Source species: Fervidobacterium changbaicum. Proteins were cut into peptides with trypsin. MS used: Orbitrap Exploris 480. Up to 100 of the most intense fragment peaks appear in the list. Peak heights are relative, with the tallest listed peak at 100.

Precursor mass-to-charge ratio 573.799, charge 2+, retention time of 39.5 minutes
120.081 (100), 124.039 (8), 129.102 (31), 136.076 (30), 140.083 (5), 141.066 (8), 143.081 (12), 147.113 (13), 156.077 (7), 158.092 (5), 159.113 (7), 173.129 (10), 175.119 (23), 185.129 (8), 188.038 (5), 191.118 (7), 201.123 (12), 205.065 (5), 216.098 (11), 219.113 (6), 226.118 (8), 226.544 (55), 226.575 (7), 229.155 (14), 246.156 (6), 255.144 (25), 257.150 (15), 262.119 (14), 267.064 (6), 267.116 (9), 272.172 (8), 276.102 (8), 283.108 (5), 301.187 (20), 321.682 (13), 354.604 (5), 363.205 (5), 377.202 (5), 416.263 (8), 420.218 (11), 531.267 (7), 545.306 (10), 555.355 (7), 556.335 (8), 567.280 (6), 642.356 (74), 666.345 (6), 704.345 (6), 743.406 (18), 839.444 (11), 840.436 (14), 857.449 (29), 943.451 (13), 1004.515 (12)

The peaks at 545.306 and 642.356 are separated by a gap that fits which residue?
Observed 97.050, residue mass 97.053, matched to proline (P).

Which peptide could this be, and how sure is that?
AAFNTPEAVAR
Certainty: near certain, 99%

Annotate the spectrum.
175.119 → y1
246.156 → y2
416.263 → y4
545.306 → y5
642.356 → y6
321.682 → y6(2+)
743.406 → y7
857.449 → y8
1004.515 → y9
143.081 → b2
158.092 → y1-NH3
363.205 → y7-H2O(2+)
839.444 → y8-H2O
420.218 → y8-H2O(2+)
191.118 → int. AF-CO
216.098 → int. NT
219.113 → int. AF
262.119 → int. FN
120.081 → immonium F

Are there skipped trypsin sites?
None.